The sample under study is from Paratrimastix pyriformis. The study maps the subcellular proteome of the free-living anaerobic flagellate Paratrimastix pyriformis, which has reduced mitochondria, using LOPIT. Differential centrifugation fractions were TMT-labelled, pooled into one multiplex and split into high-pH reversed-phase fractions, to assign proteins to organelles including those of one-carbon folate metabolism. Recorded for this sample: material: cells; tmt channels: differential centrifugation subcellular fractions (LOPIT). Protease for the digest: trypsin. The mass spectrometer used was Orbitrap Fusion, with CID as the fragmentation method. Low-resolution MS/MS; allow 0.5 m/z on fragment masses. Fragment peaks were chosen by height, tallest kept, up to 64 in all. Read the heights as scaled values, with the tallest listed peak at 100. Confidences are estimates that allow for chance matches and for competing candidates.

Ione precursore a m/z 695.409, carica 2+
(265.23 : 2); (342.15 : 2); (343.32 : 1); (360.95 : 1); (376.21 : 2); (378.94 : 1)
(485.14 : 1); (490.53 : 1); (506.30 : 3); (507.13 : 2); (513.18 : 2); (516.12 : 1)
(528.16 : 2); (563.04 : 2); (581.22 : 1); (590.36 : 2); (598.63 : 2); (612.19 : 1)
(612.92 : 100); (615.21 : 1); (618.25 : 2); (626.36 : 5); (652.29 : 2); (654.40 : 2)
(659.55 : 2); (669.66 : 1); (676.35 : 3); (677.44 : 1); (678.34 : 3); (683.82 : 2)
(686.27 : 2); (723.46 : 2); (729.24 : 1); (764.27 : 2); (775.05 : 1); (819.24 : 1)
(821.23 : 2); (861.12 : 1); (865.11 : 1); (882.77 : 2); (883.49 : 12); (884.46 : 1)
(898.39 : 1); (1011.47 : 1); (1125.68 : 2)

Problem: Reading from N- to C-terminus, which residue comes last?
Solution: Residue: phenylalanine (F).

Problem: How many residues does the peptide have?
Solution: It has 11 residues.

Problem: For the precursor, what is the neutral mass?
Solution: It comes to 1388.803 Da, via (m/z − 1.00728) × 2.

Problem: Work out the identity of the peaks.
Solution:
* 265.23 = y2
* 626.36 = b4
* 676.35 = y6-NH3
* 677.44 = y6-NH3 iso1
* 686.27 = p-H2O 2+
* 883.49 = b6
* 884.46 = b6 iso1
* 1125.68 = b9

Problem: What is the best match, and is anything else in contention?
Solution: [TMT6plex]-LGLLAWGANVF - high

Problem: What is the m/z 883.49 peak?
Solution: For m/z 883.49, the assignment is b6: the first 6 residues (LGLLAW), charge 1+.